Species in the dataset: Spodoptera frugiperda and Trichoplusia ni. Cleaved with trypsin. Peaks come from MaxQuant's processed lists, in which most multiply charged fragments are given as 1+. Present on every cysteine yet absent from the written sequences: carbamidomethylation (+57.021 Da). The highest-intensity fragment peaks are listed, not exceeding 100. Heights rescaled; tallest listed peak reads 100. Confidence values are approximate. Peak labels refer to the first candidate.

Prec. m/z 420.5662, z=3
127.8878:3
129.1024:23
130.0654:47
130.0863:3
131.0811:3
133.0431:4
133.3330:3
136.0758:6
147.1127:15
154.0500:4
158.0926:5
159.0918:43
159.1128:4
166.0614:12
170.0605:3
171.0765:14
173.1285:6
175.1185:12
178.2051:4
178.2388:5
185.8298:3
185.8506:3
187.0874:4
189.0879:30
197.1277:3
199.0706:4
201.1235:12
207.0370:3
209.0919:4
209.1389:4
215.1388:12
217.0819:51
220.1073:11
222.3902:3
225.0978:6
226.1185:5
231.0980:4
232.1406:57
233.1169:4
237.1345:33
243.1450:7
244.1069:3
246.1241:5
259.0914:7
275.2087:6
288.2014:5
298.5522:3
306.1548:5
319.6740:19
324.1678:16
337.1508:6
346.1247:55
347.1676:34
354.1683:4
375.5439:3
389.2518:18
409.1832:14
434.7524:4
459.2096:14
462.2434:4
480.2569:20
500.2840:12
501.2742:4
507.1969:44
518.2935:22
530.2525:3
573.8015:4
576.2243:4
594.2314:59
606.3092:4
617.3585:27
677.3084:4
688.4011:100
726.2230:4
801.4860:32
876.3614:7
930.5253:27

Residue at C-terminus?
That is lysine (K).

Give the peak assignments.
  129.1024 y1-H2O
  130.0863 y1-NH3
  147.1127 y1
  173.1285 a2
  201.1235 b2
  275.2087 y2
  346.1247 SEE internal
  389.2518 y3
  459.2096 b4
  500.2840 y4-H2O
  501.2742 y4-NH3
  518.2935 y4
  573.8015 y10²⁺
  617.3585 y5
  688.4011 y6
  801.4860 y7
  930.5253 y8

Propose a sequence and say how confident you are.
ISEEIAVENKK
Estimated confidence: 99%

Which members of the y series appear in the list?
y1, y2, y3, y4, y5, y6, y7, y8 and y10.

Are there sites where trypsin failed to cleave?
1 found, after K10.

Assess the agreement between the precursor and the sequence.
The calculated m/z comes out at 420.5662, for an error of -0.1 ppm.

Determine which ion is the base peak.
Peak at m/z 688.4011, assigned y6: the last 6 residues (AVENKK), charge 1+.